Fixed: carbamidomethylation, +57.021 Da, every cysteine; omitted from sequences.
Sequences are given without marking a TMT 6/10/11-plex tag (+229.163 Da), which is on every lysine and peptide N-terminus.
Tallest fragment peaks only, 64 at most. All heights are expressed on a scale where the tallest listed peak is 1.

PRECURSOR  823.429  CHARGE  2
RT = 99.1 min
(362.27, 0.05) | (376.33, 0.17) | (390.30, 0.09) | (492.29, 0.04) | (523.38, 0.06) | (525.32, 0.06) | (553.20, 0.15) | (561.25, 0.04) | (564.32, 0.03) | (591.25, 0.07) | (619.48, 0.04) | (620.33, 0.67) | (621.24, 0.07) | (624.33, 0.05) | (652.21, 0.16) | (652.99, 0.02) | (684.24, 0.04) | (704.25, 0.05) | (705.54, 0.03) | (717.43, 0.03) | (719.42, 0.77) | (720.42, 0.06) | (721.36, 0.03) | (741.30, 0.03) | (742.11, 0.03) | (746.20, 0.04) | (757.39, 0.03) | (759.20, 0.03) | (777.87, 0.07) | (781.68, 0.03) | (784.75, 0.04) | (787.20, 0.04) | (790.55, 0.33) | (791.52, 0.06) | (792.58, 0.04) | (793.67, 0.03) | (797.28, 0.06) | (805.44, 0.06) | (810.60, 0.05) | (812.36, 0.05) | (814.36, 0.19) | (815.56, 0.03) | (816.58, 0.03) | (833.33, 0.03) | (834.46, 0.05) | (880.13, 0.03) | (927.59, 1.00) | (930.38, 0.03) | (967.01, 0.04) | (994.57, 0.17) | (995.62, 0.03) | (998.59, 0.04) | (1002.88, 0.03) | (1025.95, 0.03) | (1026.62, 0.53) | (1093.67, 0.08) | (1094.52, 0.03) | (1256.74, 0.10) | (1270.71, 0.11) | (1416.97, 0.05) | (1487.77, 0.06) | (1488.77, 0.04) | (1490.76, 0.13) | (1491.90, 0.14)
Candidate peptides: {"CYVCDVPFK": "99%"}
Mods: only the fixed ones
Formula: C69[13C]8H118N14[15N]2O19S2
Cleavages seen: 8 of 8
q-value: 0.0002
Measured neutral mass: 1644.843 Da
Residues the ladder does not order: none
Identified fragments:
(362.27, 0.05) a1 | (376.33, 0.17) y1 | (390.30, 0.09) b1 | (492.29, 0.04) ? | (523.38, 0.06) y2 | (525.32, 0.06) a2 | (553.20, 0.15) b2 | (561.25, 0.04) ? | (564.32, 0.03) ? | (591.25, 0.07) ? | (619.48, 0.04) ? | (620.33, 0.67) y3 | (621.24, 0.07) y3 M+1 | (624.33, 0.05) a3 | (652.21, 0.16) b3 | (652.99, 0.02) ? | (684.24, 0.04) ? | (704.25, 0.05) ? | (705.54, 0.03) ? | (717.43, 0.03) ? | (719.42, 0.77) y4 | (720.42, 0.06) y4 M+1 | (721.36, 0.03) ? | (741.30, 0.03) ? | (742.11, 0.03) ? | (746.20, 0.04) ? | (757.39, 0.03) ? | (759.20, 0.03) ? | (777.87, 0.07) ? | (781.68, 0.03) ? | (784.75, 0.04) ? | (787.20, 0.04) ? | (790.55, 0.33) ? | (791.52, 0.06) ? | (792.58, 0.04) ? | (793.67, 0.03) ? | (797.28, 0.06) ? | (805.44, 0.06) ? | (810.60, 0.05) ? | (812.36, 0.05) b4 | (814.36, 0.19) precursor-H2O++ | (815.56, 0.03) ? | (816.58, 0.03) ? | (833.33, 0.03) ? | (834.46, 0.05) y5 | (880.13, 0.03) ? | (927.59, 1.00) b5 | (930.38, 0.03) ? | (967.01, 0.04) ? | (994.57, 0.17) y6 | (995.62, 0.03) y6 M+1 | (998.59, 0.04) a6 | (1002.88, 0.03) ? | (1025.95, 0.03) ? | (1026.62, 0.53) b6 | (1093.67, 0.08) y7 | (1094.52, 0.03) y7 M+1 | (1256.74, 0.10) y8 | (1270.71, 0.11) b8 | (1416.97, 0.05) ? | (1487.77, 0.06) ? | (1488.77, 0.04) ? | (1490.76, 0.13) ? | (1491.90, 0.14) ?

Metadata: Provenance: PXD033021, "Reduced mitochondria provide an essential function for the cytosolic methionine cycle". Sample source (organism): Paratrimastix pyriformis. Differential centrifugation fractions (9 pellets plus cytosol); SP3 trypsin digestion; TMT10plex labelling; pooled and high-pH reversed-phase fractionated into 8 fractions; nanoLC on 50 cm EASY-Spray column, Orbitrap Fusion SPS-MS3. Recorded for this sample: material: cells; tmt channels: differential centrifugation subcellular fractions (LOPIT). The peptides result from digestion with trypsin. Mass spectrometer: Orbitrap Fusion. Fragmentation method: CID. Fragment masses are of low resolution, good to about 0.5 m/z.